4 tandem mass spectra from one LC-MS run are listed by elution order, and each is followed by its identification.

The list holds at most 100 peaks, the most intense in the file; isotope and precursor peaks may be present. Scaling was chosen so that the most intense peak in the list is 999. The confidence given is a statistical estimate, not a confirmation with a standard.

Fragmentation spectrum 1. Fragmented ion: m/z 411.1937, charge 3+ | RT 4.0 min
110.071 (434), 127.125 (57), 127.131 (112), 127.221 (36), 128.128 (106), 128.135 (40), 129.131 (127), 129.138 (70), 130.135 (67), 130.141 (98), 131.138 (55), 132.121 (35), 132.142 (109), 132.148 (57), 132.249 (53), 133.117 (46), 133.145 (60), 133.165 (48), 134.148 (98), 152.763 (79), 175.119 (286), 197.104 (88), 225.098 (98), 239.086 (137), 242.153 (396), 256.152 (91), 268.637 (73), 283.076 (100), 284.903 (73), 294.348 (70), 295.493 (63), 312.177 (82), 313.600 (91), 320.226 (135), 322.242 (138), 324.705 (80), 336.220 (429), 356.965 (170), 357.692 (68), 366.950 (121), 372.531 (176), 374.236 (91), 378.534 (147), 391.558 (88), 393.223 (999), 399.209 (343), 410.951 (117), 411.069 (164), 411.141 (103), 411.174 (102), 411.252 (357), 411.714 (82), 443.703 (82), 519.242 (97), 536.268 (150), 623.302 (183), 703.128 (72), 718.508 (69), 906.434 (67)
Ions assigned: y1 +R = 175.119, y2 +H = 312.177, y3 +S = 399.209, y4 +H = 536.268, y4++ = 268.637, y5 +S = 623.302, y4-NH3 = 519.242, b2-H3PO4++ = 256.152, parent-H3PO4+++ = 378.534, Imm-H = 110.071, reporter = 127.125, reporter = 127.131, reporter = 128.128, reporter = 128.135, reporter = 129.131, reporter = 129.138, reporter = 130.135, reporter = 130.141, reporter = 131.138, reporter = 132.142, reporter = 132.148, reporter = 133.145, reporter = 134.148
Peptide call: (tmtpro)-S(ph)HSHSHR (prob. 0.99)
Mods: a TMTpro tag on the N-terminus and phosphorylation on S1
Monoisotopic mass: 1230.5580 Da
Backbone bonds with an ion: 5 of 6
From protein: Transformer-2 protein homolog alpha (TRA2A, Q13595)
Location: 73-79
Order taken from the database: S1-H2

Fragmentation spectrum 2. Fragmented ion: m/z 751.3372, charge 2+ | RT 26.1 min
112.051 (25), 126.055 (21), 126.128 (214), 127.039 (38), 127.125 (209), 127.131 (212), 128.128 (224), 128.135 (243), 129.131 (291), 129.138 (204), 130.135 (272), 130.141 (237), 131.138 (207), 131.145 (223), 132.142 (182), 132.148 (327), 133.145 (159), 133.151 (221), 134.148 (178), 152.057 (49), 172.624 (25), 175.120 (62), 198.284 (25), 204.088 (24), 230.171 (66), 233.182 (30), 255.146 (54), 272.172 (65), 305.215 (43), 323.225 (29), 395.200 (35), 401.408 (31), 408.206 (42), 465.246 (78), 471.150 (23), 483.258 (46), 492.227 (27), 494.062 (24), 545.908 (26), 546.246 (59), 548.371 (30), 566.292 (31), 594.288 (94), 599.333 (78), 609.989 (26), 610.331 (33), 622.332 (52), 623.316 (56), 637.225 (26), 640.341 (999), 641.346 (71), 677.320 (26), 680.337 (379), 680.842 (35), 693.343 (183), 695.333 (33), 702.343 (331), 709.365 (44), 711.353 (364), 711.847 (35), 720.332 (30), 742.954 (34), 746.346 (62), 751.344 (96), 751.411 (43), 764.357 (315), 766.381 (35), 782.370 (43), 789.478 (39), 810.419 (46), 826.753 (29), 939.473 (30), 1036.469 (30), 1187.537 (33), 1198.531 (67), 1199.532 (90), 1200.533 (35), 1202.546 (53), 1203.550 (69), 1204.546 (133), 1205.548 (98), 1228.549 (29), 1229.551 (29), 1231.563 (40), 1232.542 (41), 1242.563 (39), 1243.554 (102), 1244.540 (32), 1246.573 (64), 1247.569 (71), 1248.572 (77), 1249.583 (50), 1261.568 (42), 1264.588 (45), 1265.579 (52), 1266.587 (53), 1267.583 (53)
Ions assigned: y1 +R = 175.120, y2 +P = 272.172, y6 = 640.341, b1 +(tmtpro)-C(cam) = 465.246, b2 +E = 594.288, b3 +T = 695.333, y2-NH3 = 255.146, y6-H2O = 622.332, y6-NH3 = 623.316, y7-H3PO4 = 709.365, y8-H3PO4 = 810.419, b3-H2O = 677.320, b4-H3PO4 = 764.357, a2 = 566.292, parent-H3PO4++ = 702.343, whole tag = 305.215, reporter = 126.128, reporter = 127.125, reporter = 127.131, reporter = 128.128, reporter = 128.135, reporter = 129.131, reporter = 129.138, reporter = 130.135, reporter = 130.141, reporter = 131.138, reporter = 131.145, reporter = 132.142, reporter = 132.148, reporter = 133.145, reporter = 133.151, reporter = 134.148, y6 iso1 = 641.346
Peptide call: (tmtpro)-C(cam)ETS(ph)PPSSPR (prob. 0.95)
Mods: a TMTpro tag on the N-terminus, carbamidomethylation on C1 and phosphorylation on S4
Monoisotopic mass: 1500.6604 Da
Backbone bonds with an ion: 6 of 9
Order taken from the database: P5-S8

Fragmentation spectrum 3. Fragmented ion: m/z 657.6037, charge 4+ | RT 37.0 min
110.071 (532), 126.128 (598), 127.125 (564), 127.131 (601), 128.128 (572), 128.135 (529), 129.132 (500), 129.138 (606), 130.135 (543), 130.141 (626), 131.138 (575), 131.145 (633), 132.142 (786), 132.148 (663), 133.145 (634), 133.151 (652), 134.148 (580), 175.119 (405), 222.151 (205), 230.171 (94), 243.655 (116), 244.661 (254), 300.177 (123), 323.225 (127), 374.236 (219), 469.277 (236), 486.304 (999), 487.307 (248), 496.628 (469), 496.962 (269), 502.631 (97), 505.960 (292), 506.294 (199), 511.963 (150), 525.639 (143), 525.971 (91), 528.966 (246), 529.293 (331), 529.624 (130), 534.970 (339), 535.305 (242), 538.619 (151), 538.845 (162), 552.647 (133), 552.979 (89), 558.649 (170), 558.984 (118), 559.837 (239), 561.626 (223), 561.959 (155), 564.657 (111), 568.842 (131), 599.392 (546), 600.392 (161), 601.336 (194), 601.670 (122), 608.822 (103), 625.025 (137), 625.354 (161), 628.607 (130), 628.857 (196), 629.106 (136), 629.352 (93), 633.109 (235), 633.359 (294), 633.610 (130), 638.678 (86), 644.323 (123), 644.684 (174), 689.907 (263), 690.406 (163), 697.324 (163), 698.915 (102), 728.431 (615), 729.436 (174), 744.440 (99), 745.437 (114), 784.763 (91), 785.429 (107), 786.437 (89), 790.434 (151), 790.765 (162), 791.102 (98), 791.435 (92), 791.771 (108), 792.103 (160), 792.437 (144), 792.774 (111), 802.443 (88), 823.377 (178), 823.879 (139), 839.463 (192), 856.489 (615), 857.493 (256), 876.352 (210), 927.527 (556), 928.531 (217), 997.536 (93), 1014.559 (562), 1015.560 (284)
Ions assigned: y1 +R = 175.119, y4 +PTI = 486.304, y4++ = 243.655, y5 +L = 599.392, y6 +E = 728.431, y7 +Q = 856.489, y8 +A = 927.527, y9 +S = 1014.559, b9+++ = 538.619, y4-NH3 = 469.277, y7-NH3 = 839.463, y9-NH3 = 997.536, b4-H3PO4++ = 538.845, b8-H3PO4++ = 689.907, parent-H3PO4++++ = 633.109, Imm-H = 110.071, reporter = 126.128, reporter = 127.125, reporter = 127.131, reporter = 128.128, reporter = 128.135, reporter = 129.132, reporter = 129.138, reporter = 130.135, reporter = 130.141, reporter = 131.138, reporter = 131.145, reporter = 132.142, reporter = 132.148, reporter = 133.145, reporter = 133.151, reporter = 134.148, y4 iso1 = 487.307, y5 iso1 = 600.392, parent-H3PO4++++ iso1 = 633.359, parent-H3PO4++++ iso2 = 633.610, b8-H3PO4++ iso1 = 690.406, y6 iso1 = 729.436, y7 iso1 = 857.493, y8 iso1 = 928.531, y9 iso1 = 1015.560
Peptide call: (tmtpro)-RK(tmtpro)NS(ph)TGSGHSAQELPTIR (prob. 0.90) or (tmtpro)-RK(tmtpro)NSTGS(ph)GHSAQELPTIR (prob. 0.05)
Mods: a TMTpro tag on the N-terminus, a TMTpro tag on K2 and phosphorylation on S4
Monoisotopic mass: 2626.3838 Da
Backbone bonds with an ion: 7 of 17
From protein: Unconventional prefoldin RPB5 interactor 1 (URI1, O94763)
Location: 369-386
Order taken from the database: R1-H9, P15-I17

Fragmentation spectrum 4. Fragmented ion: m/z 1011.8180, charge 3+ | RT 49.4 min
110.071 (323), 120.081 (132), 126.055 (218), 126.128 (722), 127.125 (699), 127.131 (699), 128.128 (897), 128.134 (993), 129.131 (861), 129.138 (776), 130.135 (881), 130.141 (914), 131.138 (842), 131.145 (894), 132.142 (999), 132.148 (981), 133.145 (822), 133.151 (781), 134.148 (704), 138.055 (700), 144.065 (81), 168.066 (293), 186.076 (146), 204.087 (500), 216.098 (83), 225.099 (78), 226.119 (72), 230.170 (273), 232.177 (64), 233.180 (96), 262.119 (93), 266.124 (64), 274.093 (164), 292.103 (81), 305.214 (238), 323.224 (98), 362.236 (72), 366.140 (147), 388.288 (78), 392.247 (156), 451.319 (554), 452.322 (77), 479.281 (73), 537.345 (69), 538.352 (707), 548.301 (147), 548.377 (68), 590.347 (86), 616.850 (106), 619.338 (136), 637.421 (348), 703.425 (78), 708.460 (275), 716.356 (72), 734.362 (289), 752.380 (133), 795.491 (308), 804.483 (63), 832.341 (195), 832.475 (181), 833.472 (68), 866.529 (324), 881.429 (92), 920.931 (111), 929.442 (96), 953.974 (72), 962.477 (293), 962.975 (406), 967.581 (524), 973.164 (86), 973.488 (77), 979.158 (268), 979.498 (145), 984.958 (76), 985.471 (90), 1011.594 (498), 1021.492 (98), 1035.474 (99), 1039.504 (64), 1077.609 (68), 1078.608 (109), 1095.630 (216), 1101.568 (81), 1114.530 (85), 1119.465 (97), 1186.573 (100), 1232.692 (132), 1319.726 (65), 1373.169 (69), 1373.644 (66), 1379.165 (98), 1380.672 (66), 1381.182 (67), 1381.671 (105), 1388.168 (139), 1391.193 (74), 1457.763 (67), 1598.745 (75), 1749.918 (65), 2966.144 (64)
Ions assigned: y1 +K(tmtpro) = 451.319, y2 +S = 538.352, y3 +V = 637.421, y4 +A = 708.460, y5 +S = 795.491, y6 +A = 866.529, y7 +T = 967.581, y8 +Q = 1095.630, y9 +H = 1232.692, y9++ = 616.850, y10 +S = 1319.726, y14 = 1749.918, y18++ = 1101.568, b1 +(tmtpro)-S = 392.247, b2 +S = 479.281, b5 +S(ph)AD = 832.341, y8-NH3 = 1078.608, b3-H3PO4 = 548.301, b4-H3PO4 = 619.338, b5-H3PO4 = 734.362, b6-H3PO4 = 881.429, b8-H3PO4 = 1039.504, b8-H2O = 1119.465, b9-H3PO4 = 1186.573, b15-H3PO4++ = 920.931, b16-H3PO4++ = 984.958, b17-H3PO4++ = 1035.474, parent-H3PO4+++ = 979.158, internal NT = 216.098, internal SH = 225.099, internal FN = 262.119, internal HQ = 266.124, Imm-H = 110.071, Imm-F = 120.081, whole tag = 305.214, reporter = 126.128, reporter = 127.125, reporter = 127.131, reporter = 128.128, reporter = 128.134, reporter = 129.131, reporter = 129.138, reporter = 130.135, reporter = 130.141, reporter = 131.138, reporter = 131.145, reporter = 132.142, reporter = 132.148, reporter = 133.145, reporter = 133.151, reporter = 134.148, y1 iso1 = 452.322, parent-H3PO4+++ iso1 = 979.498
Peptide call: (tmtpro)-SSS(ph)ADFGTFNTSQSHQTASAVSK(tmtpro) (prob. 0.90) or (tmtpro)-SS(ph)SADFGTFNTSQSHQTASAVSK(tmtpro) (prob. 0.05)
Mods: a TMTpro tag on the N-terminus, phosphorylation on S3 and a TMTpro tag on K23
Monoisotopic mass: 3032.4374 Da
Backbone bonds with an ion: 14 of 22
From protein: Arf-GAP domain and FG repeat-containing protein 1 (AGFG1, P52594)
Location: 291-313
Order taken from the database: S3-D5, F6-F9, N10-Q13

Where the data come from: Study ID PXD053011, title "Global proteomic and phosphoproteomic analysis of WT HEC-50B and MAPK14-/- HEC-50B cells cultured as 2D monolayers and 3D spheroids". Species of origin: Homo sapiens. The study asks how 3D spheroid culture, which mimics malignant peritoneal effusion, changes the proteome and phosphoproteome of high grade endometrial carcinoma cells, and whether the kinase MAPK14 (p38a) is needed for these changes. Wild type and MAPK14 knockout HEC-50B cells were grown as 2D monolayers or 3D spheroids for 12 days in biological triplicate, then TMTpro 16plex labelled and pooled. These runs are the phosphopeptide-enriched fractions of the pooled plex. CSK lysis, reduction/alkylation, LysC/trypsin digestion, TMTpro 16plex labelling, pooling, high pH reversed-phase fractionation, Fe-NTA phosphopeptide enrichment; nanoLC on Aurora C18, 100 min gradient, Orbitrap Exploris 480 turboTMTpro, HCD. Conditions of this sample: strain: HEC-50B; material: cells; time: 12 days culture; extract: phosphopeptides (Fe-NTA enrichment); mixed conditions: wild type and MAPK14 knockout, 2D monolayer and 3D spheroid; fraction: 3. Protease for the digest: trypsin. Fragmentation: HCD; instrument: Orbitrap Exploris 480.